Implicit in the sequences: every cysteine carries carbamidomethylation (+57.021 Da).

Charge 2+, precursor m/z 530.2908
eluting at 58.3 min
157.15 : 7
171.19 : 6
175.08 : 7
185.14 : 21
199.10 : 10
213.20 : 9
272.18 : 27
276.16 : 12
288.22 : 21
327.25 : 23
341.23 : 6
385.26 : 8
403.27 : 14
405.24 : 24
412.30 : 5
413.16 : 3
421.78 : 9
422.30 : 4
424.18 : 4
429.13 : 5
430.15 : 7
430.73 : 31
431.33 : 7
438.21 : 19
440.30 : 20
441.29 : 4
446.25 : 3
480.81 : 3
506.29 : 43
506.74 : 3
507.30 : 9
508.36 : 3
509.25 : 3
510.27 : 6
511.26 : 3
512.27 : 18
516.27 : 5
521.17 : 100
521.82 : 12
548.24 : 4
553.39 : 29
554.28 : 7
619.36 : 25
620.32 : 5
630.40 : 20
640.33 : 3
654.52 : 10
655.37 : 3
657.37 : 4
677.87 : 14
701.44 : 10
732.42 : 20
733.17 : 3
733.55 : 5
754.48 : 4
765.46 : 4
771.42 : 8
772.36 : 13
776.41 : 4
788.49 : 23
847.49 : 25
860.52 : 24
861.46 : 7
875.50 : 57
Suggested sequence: ALSSANLDIR
Estimated confidence: high, 99%
Mods: none
Molecular formula: C44H78N14O16
Calculated mass: 1058.5720 Da
Share of listed intensity explained: 43%
Backbone bonds with an ion: 7 of 9
From protein: Coatomer subunit beta (AB1Y20_001999, A0AB34JA88)
Taxon: Prymnesium parvum
Residues whose order the peaks leave open: A1-L2, N6-L7
Assigned peaks: {"175.08": "y1", "185.14": "b2", "272.18": "b3", "288.22": "y2", "341.23": "b4-H2O", "385.26": "y3-H2O", "403.27": "y3", "412.30": "b5-H2O", "438.21": "y8^2", "521.17": "precursor-H2O^2", "630.40": "y5", "640.33": "b7-NH3", "657.37": "b7", "701.44": "y6", "754.48": "b8-H2O", "771.42": "y7-NH3", "772.36": "b8", "788.49": "y7", "875.50": "y8"}

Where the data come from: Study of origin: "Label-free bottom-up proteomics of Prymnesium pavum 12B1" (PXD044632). The sample was prepared from Prymnesium parvum. Conditions of this sample: strain: 12B1; material: lyophilized cell pellet; extract: tryptic peptides (urea/SDS lysate). Digestion of the proteins employed trypsin. Mass spectrometer Orbitrap Fusion, fragmentation CID. Fragment m/z values are accurate only to about 0.5.